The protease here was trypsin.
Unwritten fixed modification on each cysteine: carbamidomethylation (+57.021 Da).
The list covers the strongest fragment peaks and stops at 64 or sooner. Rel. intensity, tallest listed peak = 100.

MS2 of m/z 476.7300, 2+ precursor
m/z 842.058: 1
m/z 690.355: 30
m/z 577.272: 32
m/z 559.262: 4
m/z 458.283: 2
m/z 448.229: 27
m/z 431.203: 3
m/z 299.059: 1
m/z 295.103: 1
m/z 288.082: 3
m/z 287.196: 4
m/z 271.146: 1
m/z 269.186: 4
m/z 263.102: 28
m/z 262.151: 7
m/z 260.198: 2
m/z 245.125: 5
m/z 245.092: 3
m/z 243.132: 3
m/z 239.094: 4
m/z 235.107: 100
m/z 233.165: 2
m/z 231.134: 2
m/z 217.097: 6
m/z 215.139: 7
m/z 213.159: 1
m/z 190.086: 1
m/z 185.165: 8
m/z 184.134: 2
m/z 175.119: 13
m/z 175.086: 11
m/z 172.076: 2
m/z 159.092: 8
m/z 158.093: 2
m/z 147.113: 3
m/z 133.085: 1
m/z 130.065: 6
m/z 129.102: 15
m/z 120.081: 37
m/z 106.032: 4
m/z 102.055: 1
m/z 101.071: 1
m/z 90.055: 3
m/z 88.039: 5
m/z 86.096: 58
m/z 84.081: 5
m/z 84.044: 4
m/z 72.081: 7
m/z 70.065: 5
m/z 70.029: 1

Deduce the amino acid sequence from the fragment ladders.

For precursor m/z 476.7300 and charge 2+: neutral mass 951.445 Da.

Take water plus a proton (19.018) as the start and read the y series from the C-terminus:
y1 175.119: +156.101 = R
y2 262.151: +87.032 = S
y3 448.229: +186.078 = W
y4 577.272: +129.043 = E
y5 690.355: +113.083 = L/I
Remaining mass between the last y ion and MH+: 262.10 = maybe D + F, or M + M; order not shown

These singly charged ions give only part of the sequence: [262.10 Da]LEWSR. L = Leu or Ile.

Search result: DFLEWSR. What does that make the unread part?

262.10: DF, 262.095 by calculation
Whole peptide: calculated 951.445 Da, measured 951.445.

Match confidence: confident, 99%
Peak labels: 175.119 -> y1 +R, 262.151 -> y2 +S, 448.229 -> y3 +W, 577.272 -> y4 +E, 690.355 -> y5 +L, 263.102 -> b2 +DF, 158.093 -> y1-NH3, 245.125 -> y2-NH3, 431.203 -> y3-NH3, 559.262 -> y4-H2O, 245.092 -> b2-H2O, 88.039 -> a1, 235.107 -> a2, 215.139 -> internal LE-CO, 243.132 -> internal LE, 84.044 -> E-H2O immonium, 86.096 -> L/I immonium, 102.055 -> E immonium, 120.081 -> F immonium, 159.092 -> W immonium